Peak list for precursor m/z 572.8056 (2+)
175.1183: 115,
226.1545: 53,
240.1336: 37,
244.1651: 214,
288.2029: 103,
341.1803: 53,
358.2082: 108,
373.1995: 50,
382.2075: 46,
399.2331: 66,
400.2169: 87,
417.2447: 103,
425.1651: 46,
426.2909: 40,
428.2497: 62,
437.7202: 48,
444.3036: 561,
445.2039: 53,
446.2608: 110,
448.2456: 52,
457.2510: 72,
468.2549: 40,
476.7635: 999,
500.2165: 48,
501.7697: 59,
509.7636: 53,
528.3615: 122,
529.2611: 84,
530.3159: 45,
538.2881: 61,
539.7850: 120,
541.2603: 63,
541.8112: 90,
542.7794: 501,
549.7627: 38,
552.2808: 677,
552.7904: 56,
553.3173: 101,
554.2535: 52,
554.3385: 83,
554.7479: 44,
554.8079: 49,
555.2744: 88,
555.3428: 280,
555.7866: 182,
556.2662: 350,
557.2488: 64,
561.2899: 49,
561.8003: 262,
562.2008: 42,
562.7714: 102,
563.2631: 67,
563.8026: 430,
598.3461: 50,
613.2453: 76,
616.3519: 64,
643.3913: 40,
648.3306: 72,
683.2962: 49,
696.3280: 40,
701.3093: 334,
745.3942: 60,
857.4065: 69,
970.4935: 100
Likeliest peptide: AAKEEGDRIR
Match probability: 0.99
Chemical formula: C46H81N17O17
Calculated monoisotopic mass: 1143.5996 Da
Precursor mass error: -2.6 ppm
Matched intensity: 28%
Cleavages seen: 7 of 9
Neutral mass: 1143.597 Da
Order not shown by the fragments: G6-D7
Peak annotations: y1 at 175.12; y2 at 288.20; y6++ at 373.20; b4-H2O at 382.21; b4 at 400.22; y3-H2O at 426.29; y7++ at 437.72; y3 at 444.30; y8++ at 501.77; b5 at 529.26; precursor-H2O++ at 563.80; y5-H2O at 598.35; y5 at 616.35; b7-H2O at 683.30; b7 at 701.31; y6 at 745.39; b8 at 857.41; b9 at 970.49

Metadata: Chemoautotrophic acid mine drainage biofilms grown in laboratory bioreactors with (15NH4)2SO4 as nitrogen source; whole-cell protein extract digested and analysed by LC-MS/MS on an LTQ Orbitrap Velos with Orbitrap MS2. The sample: organism: acid mine drainage microbial community; material: biofilm; time: time point 0; setting: laboratory bioreactor, 40 °C, aerobic. The digest was prepared with trypsin. MS/MS on LTQ Orbitrap Velos, fragmentation by CID.